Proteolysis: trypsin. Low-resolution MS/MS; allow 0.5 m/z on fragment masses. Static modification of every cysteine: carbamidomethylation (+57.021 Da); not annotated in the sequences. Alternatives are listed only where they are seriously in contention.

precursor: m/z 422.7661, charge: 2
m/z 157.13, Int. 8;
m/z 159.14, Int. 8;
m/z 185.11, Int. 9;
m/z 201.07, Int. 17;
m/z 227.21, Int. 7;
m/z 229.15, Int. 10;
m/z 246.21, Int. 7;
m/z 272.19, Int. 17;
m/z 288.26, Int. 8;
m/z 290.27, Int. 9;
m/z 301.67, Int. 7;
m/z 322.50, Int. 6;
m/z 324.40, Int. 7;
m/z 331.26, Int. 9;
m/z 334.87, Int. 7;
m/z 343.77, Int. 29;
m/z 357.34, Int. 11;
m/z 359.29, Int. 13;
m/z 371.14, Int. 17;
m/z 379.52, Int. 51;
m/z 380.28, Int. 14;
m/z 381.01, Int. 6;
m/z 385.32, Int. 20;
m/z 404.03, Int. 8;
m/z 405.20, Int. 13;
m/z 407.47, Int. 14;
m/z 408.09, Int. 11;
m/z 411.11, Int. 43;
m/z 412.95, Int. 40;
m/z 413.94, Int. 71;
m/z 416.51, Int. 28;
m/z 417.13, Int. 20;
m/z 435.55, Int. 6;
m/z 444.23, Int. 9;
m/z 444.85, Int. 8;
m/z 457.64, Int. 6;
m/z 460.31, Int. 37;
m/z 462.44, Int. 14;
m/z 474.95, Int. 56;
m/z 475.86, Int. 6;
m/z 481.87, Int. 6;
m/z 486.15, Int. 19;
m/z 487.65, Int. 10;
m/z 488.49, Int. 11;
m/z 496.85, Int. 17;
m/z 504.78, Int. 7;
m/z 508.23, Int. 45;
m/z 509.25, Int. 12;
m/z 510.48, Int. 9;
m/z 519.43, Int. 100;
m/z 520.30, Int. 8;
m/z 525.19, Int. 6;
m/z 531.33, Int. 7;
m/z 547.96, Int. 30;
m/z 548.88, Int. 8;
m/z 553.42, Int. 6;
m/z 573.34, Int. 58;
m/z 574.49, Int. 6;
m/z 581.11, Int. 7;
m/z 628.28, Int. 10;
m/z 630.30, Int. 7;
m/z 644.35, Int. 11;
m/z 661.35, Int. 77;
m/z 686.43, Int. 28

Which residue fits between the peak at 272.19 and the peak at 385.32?
The gap comes to 113.13. The residue that fits is leucine or isoleucine (L/I), residue mass 113.08.

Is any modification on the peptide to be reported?
No modifications to list.

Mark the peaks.
y2 288.26
y3 359.29
y4 460.31
y5 573.34
y6 686.43
y6 2+ 343.77
y7 2+ 379.52
b2 159.14
b3 272.19
b4 385.32
y1-H2O 157.13
p-H2O 2+ 413.94
y5 13C 574.49

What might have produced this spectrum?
{"SAILTALR": "99%"}

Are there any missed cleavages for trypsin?
Zero missed sites.

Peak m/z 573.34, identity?
Identity of m/z 573.34: y5 - the last 5 residues (LTALR), charge 1+.

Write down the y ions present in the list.
y2, y3, y4, y5, y6 and y7.

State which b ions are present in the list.
b2, b3 and b4.